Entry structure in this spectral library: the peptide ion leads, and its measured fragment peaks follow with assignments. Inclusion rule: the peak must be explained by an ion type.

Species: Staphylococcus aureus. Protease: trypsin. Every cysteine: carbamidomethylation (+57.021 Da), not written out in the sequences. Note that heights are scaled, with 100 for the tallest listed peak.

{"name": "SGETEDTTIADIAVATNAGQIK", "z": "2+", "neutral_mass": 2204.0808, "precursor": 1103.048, "mass_to_charge": [213.087,231.097,260.197,274.103,346.124,357.140,375.151,445.277,486.183,504.194,516.314,601.209,619.221,630.357,702.258,720.268,731.405,802.442,803.304,821.316,901.511,916.389,934.398,972.547,987.430,1005.435,1085.636,1120.467,1200.660,1271.696,1384.780,1485.826,1586.878,1701.904], "intensity": [5,7,5,11,8,8,10,17,13,9,12,9,16,17,11,13,31,61,25,13,38,22,8,63,6,4,22,7,43,100,35,26,13,14], "ann": ["internal ET-H2O","internal ET","y2","b3","internal TED","b4-H2O","b4","y4","b5-H2O","b5","y5","b6-H2O","b6","y6","b7-H2O","b7","y7","y8","b8-H2O","b8","y9","b9-H2O","b9","y10","b10-H2O","b10","y11","b11","y12","y13","y14","y15","y16","y17"]}
Confidence: almost certain